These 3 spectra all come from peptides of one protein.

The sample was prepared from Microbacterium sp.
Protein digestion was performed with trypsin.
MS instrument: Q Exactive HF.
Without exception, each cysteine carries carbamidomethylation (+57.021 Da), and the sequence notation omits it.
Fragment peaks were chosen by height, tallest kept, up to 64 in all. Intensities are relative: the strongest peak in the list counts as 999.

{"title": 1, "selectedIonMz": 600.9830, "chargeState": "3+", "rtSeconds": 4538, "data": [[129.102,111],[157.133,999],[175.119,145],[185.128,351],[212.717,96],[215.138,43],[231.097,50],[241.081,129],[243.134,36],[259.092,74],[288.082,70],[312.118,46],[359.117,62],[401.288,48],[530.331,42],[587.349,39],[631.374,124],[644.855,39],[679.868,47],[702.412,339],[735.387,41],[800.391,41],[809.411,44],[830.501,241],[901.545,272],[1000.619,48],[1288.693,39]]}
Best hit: ALEEADGDVAKATEILR
Confidence: secure
Marked peaks: a2 = 157.133, y1 = 175.119, b2 = 185.128, int(LE-CO) = 215.138, int(TE) = 231.097, int(EE-H2O) = 241.081, int(LE) = 243.134, int(EE) = 259.092, int(DGD) = 288.082, int(ADGD) = 359.117, y3 = 401.288, y4 = 530.331, y5 = 631.374, y13^2+ = 679.868, y6 = 702.412, y14-H2O^2+ = 735.387, y15-NH3^2+ = 800.391, y7 = 830.501, y8 = 901.545, y9 = 1000.619

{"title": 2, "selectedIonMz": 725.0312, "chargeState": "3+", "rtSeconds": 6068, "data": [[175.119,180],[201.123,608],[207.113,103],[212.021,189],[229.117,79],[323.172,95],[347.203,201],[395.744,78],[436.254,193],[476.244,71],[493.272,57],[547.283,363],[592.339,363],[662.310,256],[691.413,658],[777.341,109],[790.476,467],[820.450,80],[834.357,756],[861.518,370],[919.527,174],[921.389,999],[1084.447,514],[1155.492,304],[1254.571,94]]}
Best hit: DLPPQIGVVVAYSGDDAETAR
Confidence: secure
Marked peaks: y1 = 175.119, a2 = 201.123, b2 = 229.117, int(PPQ) = 323.172, y3 = 347.203, int(LPPQ) = 436.254, y4 = 476.244, y5 = 547.283, y6 = 662.310, y7 = 777.341, b8 = 820.450, y8 = 834.357, b9 = 919.527, y9 = 921.389, y10 = 1084.447, y11 = 1155.492, y12 = 1254.571

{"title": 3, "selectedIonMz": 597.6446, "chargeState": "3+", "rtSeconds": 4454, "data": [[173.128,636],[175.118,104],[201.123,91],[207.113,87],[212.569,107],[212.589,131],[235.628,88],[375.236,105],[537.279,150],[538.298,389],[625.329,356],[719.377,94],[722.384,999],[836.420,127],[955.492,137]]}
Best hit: SIAQHISFANPSYLSR
Confidence: secure
Marked peaks: a2 = 173.128, y1 = 175.118, b2 = 201.123, y3 = 375.236, b5 = 537.279, y4 = 538.298, y5 = 625.329, b7-H2O = 719.377, y6 = 722.384, y7 = 836.420, b9 = 955.492

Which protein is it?
Translation elongation factor Ts (tsf, A0ACD4B1G6, Microbacterium maritypicum).

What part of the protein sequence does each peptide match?
ALEEADGDVAKATEILR (26-42), DLPPQIGVVVAYSGDDAETAR (159-179), SIAQHISFANPSYLSR (180-195).

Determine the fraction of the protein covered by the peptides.
The sequence coverage is 54 of 275 residues, equal to 20%.